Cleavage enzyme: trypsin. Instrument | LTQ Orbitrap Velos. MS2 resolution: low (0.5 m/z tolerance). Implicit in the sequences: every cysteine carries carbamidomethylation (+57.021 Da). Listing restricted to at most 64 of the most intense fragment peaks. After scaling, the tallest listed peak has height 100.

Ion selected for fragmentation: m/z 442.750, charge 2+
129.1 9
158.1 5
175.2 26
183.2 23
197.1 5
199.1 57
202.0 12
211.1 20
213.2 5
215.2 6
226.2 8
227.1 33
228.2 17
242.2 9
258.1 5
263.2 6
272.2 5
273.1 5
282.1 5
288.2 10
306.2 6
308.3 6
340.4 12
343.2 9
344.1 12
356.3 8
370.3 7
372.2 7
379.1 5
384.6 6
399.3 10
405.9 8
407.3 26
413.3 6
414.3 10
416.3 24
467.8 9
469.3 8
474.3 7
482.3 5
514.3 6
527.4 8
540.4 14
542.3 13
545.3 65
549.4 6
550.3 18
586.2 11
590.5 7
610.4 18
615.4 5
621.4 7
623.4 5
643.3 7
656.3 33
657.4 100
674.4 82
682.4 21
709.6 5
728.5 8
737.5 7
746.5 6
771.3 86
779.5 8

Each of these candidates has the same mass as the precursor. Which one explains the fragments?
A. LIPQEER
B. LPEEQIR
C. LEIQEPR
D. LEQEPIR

Candidate B. Per candidate, the matched b and y ions number 3 for A, 10 for B, 4 for C and 5 for D.

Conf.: 99%
Labelled peaks: y5-NH3 = 657.4 | y6 = 771.3 | y5 = 674.4 | y4 = 545.3 | y1 = 175.2 | y3 = 416.3 | a2 = 183.2 | a6 = 682.4 | b2 = 211.1 | y3-NH3 = 399.3 | y2 = 288.2 | b4 = 469.3 | y1-NH3 = 158.1